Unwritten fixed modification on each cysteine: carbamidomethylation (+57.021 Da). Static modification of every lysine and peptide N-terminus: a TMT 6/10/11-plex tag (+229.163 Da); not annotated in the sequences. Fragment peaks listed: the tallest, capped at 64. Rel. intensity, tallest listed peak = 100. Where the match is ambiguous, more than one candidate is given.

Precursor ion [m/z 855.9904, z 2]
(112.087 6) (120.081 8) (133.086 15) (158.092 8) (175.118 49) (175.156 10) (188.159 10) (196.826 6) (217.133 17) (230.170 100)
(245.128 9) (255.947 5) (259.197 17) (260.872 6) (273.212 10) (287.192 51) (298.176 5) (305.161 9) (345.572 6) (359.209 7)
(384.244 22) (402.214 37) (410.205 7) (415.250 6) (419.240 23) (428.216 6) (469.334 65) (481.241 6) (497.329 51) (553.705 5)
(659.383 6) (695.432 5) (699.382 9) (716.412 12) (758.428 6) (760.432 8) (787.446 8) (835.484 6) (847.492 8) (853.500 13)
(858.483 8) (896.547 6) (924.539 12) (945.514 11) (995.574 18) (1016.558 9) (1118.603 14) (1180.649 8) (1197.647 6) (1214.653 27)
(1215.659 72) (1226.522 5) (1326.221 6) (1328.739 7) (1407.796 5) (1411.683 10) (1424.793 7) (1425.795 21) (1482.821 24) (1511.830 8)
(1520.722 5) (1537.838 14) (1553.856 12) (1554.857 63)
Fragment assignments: 175.118 y1 +R | 419.240 y3 +PF | 716.412 y6 +PSL | 787.446 y7 +A | 858.483 y8 +A | 945.514 y9 +S | 1016.558 y10 +A | 1214.653 y12 +PT | 1424.793 y14 +PL | 287.192 b1 +G | 384.244 b2 +P | 497.329 b3 +L | 695.432 b5 +PT | 853.500 b7 +AS | 924.539 b8 +A | 995.574 b9 +A | 158.092 y1-NH3 | 305.161 y2-NH3 | 402.214 y3-NH3 | 699.382 y6-NH3 | 835.484 b7-H2O | 259.197 a1 | 469.334 a3 | 217.133 int. PF-CO | 245.128 int. PF | 298.176 int. PSL | 428.216 int. PTASA | 112.087 imm R-NH3 | 120.081 imm F | 230.170 whole tag
Best hit: GPLPTASAAPSLPFR (99%)
Modified residues: only the fixed ones
Formula: C76[13C]4H128N19[15N]O21
Cleavages seen: 10 of 14
Protein match: C3H1-type domain-containing protein (Zc3h7a, Q3UBH9)
Order not shown by the fragments: P4-T5, P10-L12, P13-F14

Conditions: Species sampled: Mus musculus. Experimental condition: strain: C57BL/6J; genotype: wild type. Proteolysis was carried out with trypsin. Measurements were performed with Orbitrap Fusion Lumos as the instrument.